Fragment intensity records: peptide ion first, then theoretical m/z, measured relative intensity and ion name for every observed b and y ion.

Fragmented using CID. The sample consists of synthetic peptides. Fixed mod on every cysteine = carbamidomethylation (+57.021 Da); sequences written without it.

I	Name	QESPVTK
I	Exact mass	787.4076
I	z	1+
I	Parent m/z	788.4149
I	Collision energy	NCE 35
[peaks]
- 531.314 : 100.0% (y5)
- 444.282 : 60.0% (y4)
- 642.309 : 30.0% (b6)
- 248.160 : 10.0% (y2)
- 541.262 : 8.0% (b5)
- 660.356 : 7.0% (y6)
- 345.140 : 4.0% (b3)
- 258.108 : 3.0% (b2)
- 347.229 : 2.0% (y3)
END

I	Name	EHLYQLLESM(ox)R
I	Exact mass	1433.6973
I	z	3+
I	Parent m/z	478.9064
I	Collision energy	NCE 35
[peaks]
- 538.229 : 100.0% (y4)
- 449.245 : 86.0% (b7 2+)
- 784.399 : 33.0% (b6)
- 392.703 : 29.0% (b6 2+)
- 513.766 : 29.0% (b8 2+)
- 409.186 : 28.0% (y3)
- 651.313 : 23.0% (y5)
- 326.160 : 20.0% (y5 2+)
- 671.315 : 12.0% (b5)
- 336.161 : 6.0% (b5 2+)
- 382.702 : 6.0% (y6 2+)
- 897.483 : 5.0% (b7)
- 269.618 : 4.0% (y4 2+)
- 322.154 : 4.0% (y2)
- 557.282 : 4.0% (b9 2+)
- 653.335 : 4.0% (y10 2+)
- 764.397 : 4.0% (y6)
- 175.119 : 2.0% (y1)
- 630.800 : 2.0% (b10 2+)
- 446.731 : 1.0% (y7 2+)
- 543.256 : 1.0% (b4)
END

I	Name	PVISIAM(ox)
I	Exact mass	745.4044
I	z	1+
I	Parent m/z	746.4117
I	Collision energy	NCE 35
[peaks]
- 581.366 : 100.0% (b6)
- 510.329 : 50.7% (b5)
- 397.245 : 42.5% (b4)
- 437.206 : 42.5% (y4)
- 550.291 : 37.0% (y5)
- 310.213 : 35.6% (b3)
- 237.090 : 20.5% (y2)
- 350.174 : 12.3% (y3)
- 649.359 : 1.4% (y6)
END

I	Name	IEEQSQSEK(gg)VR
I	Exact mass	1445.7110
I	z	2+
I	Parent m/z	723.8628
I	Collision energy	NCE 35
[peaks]
- 715.326 : 100.0% (b6)
- 732.400 : 40.0% (y5)
- 602.799 : 32.0% (y9 2+)
- 947.490 : 28.0% (y7)
- 645.368 : 20.0% (y4)
- 516.325 : 19.0% (y3)
- 860.458 : 16.0% (y6)
- 667.321 : 15.0% (y10 2+)
- 1075.549 : 14.0% (y8)
- 1272.607 : 12.0% (b10)
- 274.187 : 9.0% (y2)
- 372.177 : 7.0% (b3)
- 1173.538 : 7.0% (b9)
- 1204.592 : 7.0% (y9)
- 500.235 : 6.0% (b4)
- 243.134 : 5.0% (b2)
- 802.358 : 5.0% (b7)
- 931.400 : 4.0% (b8)
- 587.267 : 3.0% (b5)
- 474.249 : 2.0% (y7 2+)
END

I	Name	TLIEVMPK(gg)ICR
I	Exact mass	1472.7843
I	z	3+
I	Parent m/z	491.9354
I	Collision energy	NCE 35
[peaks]
- 630.334 : 100.0% (y9 2+)
- 394.216 : 31.0% (y5 2+)
- 573.792 : 12.0% (y8 2+)
- 215.139 : 11.0% (b2)
- 459.736 : 7.0% (y6 2+)
- 787.424 : 6.0% (y5)
- 509.270 : 5.0% (y7 2+)
- 448.234 : 4.0% (y3)
- 687.375 : 4.0% (b6)
- 556.334 : 3.0% (b5)
- 328.223 : 2.0% (b3)
- 335.150 : 2.0% (y2)
- 457.266 : 1.0% (b4)
- 918.465 : 1.0% (y6)
END

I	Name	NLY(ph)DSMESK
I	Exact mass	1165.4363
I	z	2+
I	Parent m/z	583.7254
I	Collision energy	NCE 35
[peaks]
- 939.317 : 100.0% (y7)
- 526.704 : 26.0% (y8 2+)
- 696.287 : 20.0% (y6)
- 228.134 : 14.0% (b2)
- 234.145 : 9.0% (y2)
- 471.164 : 8.0% (b3)
- 933.306 : 6.0% (b7)
- 1020.338 : 6.0% (b8)
- 363.187 : 5.0% (y3)
- 494.228 : 4.0% (y4)
- 470.162 : 2.0% (y7 2+)
- 673.223 : 2.0% (b5)
- 804.263 : 2.0% (b6)
END

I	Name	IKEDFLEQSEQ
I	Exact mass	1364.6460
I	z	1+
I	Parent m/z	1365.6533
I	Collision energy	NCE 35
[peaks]
- 1219.584 : 100.0% (b10)
- 1003.509 : 47.0% (b8)
- 875.451 : 37.0% (b7)
- 1090.542 : 33.0% (b9)
- 746.408 : 20.0% (b6)
- 633.324 : 8.0% (b5)
- 880.405 : 8.0% (y7)
- 733.336 : 3.0% (y6)
- 1124.474 : 3.0% (y9)
- 1252.569 : 3.0% (y10)
- 486.256 : 2.0% (b4)
- 995.432 : 1.0% (y8)
END

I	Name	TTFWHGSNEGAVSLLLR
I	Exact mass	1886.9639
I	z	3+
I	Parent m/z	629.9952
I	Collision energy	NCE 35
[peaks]
- 601.403 : 100.0% (y5)
- 843.442 : 50.0% (y15 2+)
- 700.472 : 45.0% (y6)
- 401.287 : 30.0% (y3)
- 514.371 : 28.0% (y4)
- 644.291 : 28.0% (b12 2+)
- 594.757 : 26.0% (b11 2+)
- 800.891 : 21.0% (b15 2+)
- 530.728 : 17.0% (b9 2+)
- 828.530 : 16.0% (y8)
- 1188.507 : 14.0% (b11)
- 288.203 : 13.0% (y2)
- 744.349 : 13.0% (b14 2+)
- 350.739 : 11.0% (y6 2+)
- 559.239 : 11.0% (b10 2+)
- 687.807 : 9.0% (b13 2+)
- 771.509 : 8.0% (y7)
- 857.433 : 8.0% (b16 2+)
- 536.250 : 4.0% (b4)
- 608.338 : 4.0% (y12 2+)
- 676.868 : 4.0% (y13 2+)
- 673.309 : 3.0% (b5)
- 730.331 : 3.0% (b6)
- 769.907 : 3.0% (y14 2+)
- 817.363 : 3.0% (b7)
- 1060.448 : 3.0% (b9)
- 203.103 : 2.0% (b2)
- 301.205 : 2.0% (y5 2+)
- 479.290 : 2.0% (y9 2+)
- 931.406 : 2.0% (b8)
- 1117.470 : 2.0% (b10)
- 466.206 : 1.0% (b8 2+)
- 1287.575 : 1.0% (b12)
END

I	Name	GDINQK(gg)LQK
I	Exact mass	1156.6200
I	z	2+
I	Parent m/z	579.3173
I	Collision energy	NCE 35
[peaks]
- 493.293 : 100.0% (y7 2+)
- 630.393 : 43.0% (y4)
- 872.495 : 43.0% (y6)
- 1011.522 : 40.0% (b8)
- 436.751 : 34.0% (y6 2+)
- 758.452 : 32.0% (y5)
- 388.255 : 26.0% (y3)
- 883.463 : 23.0% (b7)
- 550.807 : 22.0% (y8 2+)
- 770.379 : 17.0% (b6)
- 528.241 : 14.0% (b5)
- 275.171 : 12.0% (y2)
- 286.140 : 7.0% (b3)
- 400.183 : 6.0% (b4)
- 173.056 : 2.0% (b2)
- 379.730 : 2.0% (y5 2+)
- 506.265 : 2.0% (b8 2+)
- 985.579 : 2.0% (y7)
- 442.235 : 1.0% (b7 2+)
END

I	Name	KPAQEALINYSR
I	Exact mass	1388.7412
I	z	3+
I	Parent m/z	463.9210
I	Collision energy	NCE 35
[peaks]
- 539.257 : 100.0% (y4)
- 426.253 : 54.0% (b8 2+)
- 738.414 : 37.0% (b7)
- 326.674 : 35.0% (y5 2+)
- 652.341 : 35.0% (y5)
- 425.251 : 32.0% (b4)
- 369.711 : 25.0% (b7 2+)
- 625.330 : 17.0% (b6)
- 262.151 : 14.0% (y2)
- 270.132 : 12.0% (y4 2+)
- 313.169 : 12.0% (b6 2+)
- 483.256 : 12.0% (y8 2+)
- 564.806 : 10.0% (b10 2+)
- 851.499 : 9.0% (b8)
- 383.216 : 8.0% (y6 2+)
- 765.425 : 5.0% (y6)
- 226.155 : 4.0% (b2)
- 175.119 : 3.0% (y1)
- 418.735 : 3.0% (y7 2+)
- 582.804 : 3.0% (y10 2+)
- 608.322 : 3.0% (b11 2+)
- 277.650 : 2.0% (b5 2+)
- 297.192 : 2.0% (b3)
- 547.285 : 2.0% (y9 2+)
- 554.293 : 2.0% (b5)
- 631.330 : 1.0% (y11 2+)
END

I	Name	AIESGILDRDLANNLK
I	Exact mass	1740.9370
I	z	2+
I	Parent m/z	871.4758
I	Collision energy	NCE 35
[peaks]
- 1070.548 : 100.0% (b10)
- 943.532 : 82.0% (y8)
- 672.404 : 74.0% (y6)
- 714.894 : 66.0% (y13 2+)
- 1183.632 : 52.0% (b11)
- 798.423 : 51.0% (b15 2+)
- 1254.669 : 50.0% (b12)
- 741.881 : 41.0% (b14 2+)
- 799.420 : 34.0% (b8)
- 1368.712 : 31.0% (b13)
- 571.309 : 30.0% (b6)
- 1171.643 : 30.0% (y10)
- 1595.839 : 28.0% (b15)
- 559.320 : 25.0% (y5)
- 1482.755 : 25.0% (b14)
- 779.415 : 24.0% (y14 2+)
- 684.393 : 23.0% (b7)
- 488.283 : 22.0% (y4)
- 684.859 : 20.0% (b13 2+)
- 955.521 : 19.0% (b9)
- 1058.559 : 19.0% (y9)
- 671.378 : 16.0% (y12 2+)
- 787.431 : 15.0% (y7)
- 374.240 : 12.0% (y3)
- 458.225 : 12.0% (b5)
- 472.270 : 9.0% (y8 2+)
- 627.838 : 9.0% (b12 2+)
- 1341.749 : 8.0% (y12)
- 1428.781 : 8.0% (y13)
- 586.325 : 7.0% (y10 2+)
- 642.867 : 7.0% (y11 2+)
- 535.777 : 6.0% (b10 2+)
- 835.957 : 6.0% (y15 2+)
- 314.171 : 5.0% (b3)
- 260.197 : 4.0% (y2)
- 401.203 : 4.0% (b4)
- 592.320 : 4.0% (b11 2+)
- 1284.727 : 4.0% (y11)
- 1557.823 : 3.0% (y14)
- 529.783 : 2.0% (y9 2+)
END